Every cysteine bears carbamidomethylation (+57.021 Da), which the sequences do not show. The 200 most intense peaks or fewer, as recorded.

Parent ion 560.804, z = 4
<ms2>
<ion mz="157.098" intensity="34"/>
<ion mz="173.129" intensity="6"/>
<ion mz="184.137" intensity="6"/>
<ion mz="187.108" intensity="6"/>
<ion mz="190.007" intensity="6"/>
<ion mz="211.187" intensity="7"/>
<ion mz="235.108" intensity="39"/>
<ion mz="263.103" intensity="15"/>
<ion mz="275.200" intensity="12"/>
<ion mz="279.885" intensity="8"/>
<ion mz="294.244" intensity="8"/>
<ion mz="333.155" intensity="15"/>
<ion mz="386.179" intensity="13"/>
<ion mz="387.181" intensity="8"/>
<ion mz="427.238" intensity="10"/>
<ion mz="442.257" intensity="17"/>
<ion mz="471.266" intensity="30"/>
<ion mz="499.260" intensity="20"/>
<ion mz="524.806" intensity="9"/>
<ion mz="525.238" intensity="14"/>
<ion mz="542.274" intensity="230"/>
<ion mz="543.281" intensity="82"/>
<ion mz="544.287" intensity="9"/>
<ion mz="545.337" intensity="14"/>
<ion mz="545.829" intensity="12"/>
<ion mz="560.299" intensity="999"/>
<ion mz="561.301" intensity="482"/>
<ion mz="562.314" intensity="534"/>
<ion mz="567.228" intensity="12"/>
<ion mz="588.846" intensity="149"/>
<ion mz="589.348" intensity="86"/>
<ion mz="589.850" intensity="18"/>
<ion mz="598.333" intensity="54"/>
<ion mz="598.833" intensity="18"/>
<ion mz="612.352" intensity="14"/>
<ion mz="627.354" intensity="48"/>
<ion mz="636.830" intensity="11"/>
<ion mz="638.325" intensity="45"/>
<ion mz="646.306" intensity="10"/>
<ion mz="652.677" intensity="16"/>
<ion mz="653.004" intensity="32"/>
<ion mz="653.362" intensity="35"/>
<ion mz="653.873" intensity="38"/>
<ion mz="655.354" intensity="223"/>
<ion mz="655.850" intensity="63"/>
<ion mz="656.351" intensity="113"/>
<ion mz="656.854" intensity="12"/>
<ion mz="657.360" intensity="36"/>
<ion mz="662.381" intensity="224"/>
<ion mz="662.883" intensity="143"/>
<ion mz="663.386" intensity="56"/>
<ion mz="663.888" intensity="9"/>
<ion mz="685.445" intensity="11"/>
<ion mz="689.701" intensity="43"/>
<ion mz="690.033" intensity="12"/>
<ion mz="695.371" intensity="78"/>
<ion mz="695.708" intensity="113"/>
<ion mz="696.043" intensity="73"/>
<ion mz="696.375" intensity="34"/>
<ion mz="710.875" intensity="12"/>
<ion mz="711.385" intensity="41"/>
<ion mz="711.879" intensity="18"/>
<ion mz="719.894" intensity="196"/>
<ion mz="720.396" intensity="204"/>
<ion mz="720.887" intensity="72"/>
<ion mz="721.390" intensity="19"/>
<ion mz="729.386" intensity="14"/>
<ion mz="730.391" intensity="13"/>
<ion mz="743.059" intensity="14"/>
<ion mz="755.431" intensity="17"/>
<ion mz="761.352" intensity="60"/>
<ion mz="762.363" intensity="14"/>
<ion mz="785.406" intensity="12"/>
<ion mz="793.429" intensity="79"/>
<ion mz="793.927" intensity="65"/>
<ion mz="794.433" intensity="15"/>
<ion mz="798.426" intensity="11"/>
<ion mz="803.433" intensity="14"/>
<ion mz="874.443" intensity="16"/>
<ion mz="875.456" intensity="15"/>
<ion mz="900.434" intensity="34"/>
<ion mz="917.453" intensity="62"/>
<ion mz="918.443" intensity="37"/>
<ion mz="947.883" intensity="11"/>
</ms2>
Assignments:
685.445	y6
545.337	y9 2+ +TRF
588.846	y10 2+ +S
662.381	y11 2+ +F
719.894	y12 2+ +D
793.429	y13 2+ +F
695.371	y17 3+
157.098	b1 +[Carbamyl]-I
427.238	b3 +NR
542.274	b4 +D
655.354	b5 +L
917.453	b7 +FD
653.873	y11-NH3 2+
711.385	y12-NH3 2+
525.238	b4-NH3
638.325	b5-NH3
785.406	b6-NH3
900.434	b7-NH3
627.354	a5
235.108	internal FS
263.103	internal FD
386.179	internal NRD
499.260	internal NRDL
543.281	b4 isotope
544.287	b4 2nd isotope
589.348	y10 2+ isotope
589.850	y10 2+ 2nd isotope
656.351	b5 isotope
657.360	b5 2nd isotope
662.883	y11 2+ isotope
663.386	y11 2+ 2nd isotope
663.888	y11 2+ 3rd isotope
695.708	y17 3+ isotope
696.043	y17 3+ 2nd isotope
696.375	y17 3+ 3rd isotope
720.396	y12 2+ isotope
793.927	y13 2+ isotope
794.433	y13 2+ 2nd isotope
Possible identities: {"[Carbamyl]-INRDLFDFSTRFITRPAK": "confident, 99%"}
Chemical formula: C101H158N30O28
Intensity explained: 48%

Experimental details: The sample is from Homo sapiens. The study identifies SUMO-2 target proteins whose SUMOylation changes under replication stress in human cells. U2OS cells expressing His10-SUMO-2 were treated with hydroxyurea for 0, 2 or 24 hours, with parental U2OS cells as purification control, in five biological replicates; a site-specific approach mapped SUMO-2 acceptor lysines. Sample details: strain: U2OS; treatment: hydroxyurea; time: 2 h; extract: His10-SUMO-2 conjugate purification (denaturing). Digestion enzyme: trypsin. The experiment used HCD for fragmentation.